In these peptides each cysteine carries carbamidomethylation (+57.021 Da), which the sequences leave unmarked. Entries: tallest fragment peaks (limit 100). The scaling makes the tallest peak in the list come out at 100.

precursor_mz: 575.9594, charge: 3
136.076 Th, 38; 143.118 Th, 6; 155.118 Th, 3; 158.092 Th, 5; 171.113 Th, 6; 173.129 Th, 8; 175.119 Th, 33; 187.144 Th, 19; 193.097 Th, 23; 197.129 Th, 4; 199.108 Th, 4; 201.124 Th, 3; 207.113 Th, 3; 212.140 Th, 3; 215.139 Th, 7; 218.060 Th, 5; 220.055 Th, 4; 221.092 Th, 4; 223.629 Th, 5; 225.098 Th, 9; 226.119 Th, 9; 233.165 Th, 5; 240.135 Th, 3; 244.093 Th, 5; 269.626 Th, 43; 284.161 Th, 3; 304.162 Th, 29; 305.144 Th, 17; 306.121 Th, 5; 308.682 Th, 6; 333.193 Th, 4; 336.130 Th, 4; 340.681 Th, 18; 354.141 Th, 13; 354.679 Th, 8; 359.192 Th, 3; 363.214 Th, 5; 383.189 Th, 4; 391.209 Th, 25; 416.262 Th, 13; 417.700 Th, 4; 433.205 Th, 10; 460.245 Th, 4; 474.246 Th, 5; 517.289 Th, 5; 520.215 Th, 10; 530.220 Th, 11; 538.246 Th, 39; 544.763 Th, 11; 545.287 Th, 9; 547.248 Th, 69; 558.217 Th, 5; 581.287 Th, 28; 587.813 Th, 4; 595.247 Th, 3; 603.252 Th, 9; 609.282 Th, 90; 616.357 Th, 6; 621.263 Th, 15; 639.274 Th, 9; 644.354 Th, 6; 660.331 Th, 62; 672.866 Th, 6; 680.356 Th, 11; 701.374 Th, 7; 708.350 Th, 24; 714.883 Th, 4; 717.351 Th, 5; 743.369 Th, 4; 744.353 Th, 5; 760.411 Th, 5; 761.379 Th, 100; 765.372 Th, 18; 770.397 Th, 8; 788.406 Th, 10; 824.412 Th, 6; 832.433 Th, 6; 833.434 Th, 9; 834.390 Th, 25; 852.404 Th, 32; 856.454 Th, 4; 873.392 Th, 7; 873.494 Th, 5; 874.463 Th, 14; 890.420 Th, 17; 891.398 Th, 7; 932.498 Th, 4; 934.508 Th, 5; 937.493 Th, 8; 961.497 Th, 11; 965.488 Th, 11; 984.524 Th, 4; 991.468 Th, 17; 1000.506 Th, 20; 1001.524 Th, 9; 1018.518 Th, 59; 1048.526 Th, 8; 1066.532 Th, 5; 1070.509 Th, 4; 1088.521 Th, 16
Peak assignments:
136.076: imm. Y
143.118: int. AV-CO
158.092: y(1)-NH3
171.113: int. AV
173.129: int. SL-CO
175.119: y(1)
187.144: int. LT-CO
197.129: int. LT-H2O
201.124: int. SL
215.139: int. LT
244.093: int. NE
269.626: b(4)++
304.162: y(2)
305.144: b(5)++
354.679: b(6)++
359.192: int. GSLT
363.214: a(3)
383.189: b(7)++
391.209: b(3)
417.700: b(8)-H2O++
433.205: y(3)
474.246: b(9)-H2O++
530.220: y(4)-NH3
538.246: b(4)
545.287: b(5)-CH4SO
547.248: y(4)
581.287: a(5)
609.282: b(5)
644.354: b(6)-CH4SO
660.331: y(5)
680.356: a(6)
701.374: b(7)-CH4SO
708.350: b(6)
743.369: y(6)-H2O
744.353: y(6)-NH3
761.379: y(6)
765.372: b(7)
788.406: b(8)-CH4SO
824.412: a(8)
834.390: b(8)-H2O
852.404: b(8)
856.454: y(7)-H2O
874.463: y(7)
937.493: a(9)
961.497: y(8)
965.488: b(9)
1000.506: y(9)-H2O
1018.518: y(9)
1048.526: b(10)-H2O
1066.532: b(10)
Proposed sequence: RAYM[Oxidation]AVGSLTINEER
Certainty: 99%
Mods: oxidation on M4 | Chemical formula: C72H120N22O25S | Precursor mass error: +2.8 ppm | Intensity explained: 73% | Backbone bonds with an ion: 12 of 14 | Protein match: Glutamate receptor ionotropic, NMDA 2B (Grin2b, Q01097) | Location: 505-519 | Species: Mus musculus | Precursor neutral mass: 1724.856 Da

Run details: The sample derives from Mus musculus. The sample: genotype: PSD95-GFP knock-in, Cre in CaMKII excitatory neurons; neuron type: excitatory; extract: GFP nanobody pull-down of PSD95 complexes. The protease here was trypsin. Precursors were fragmented using HCD; instrument: LTQ.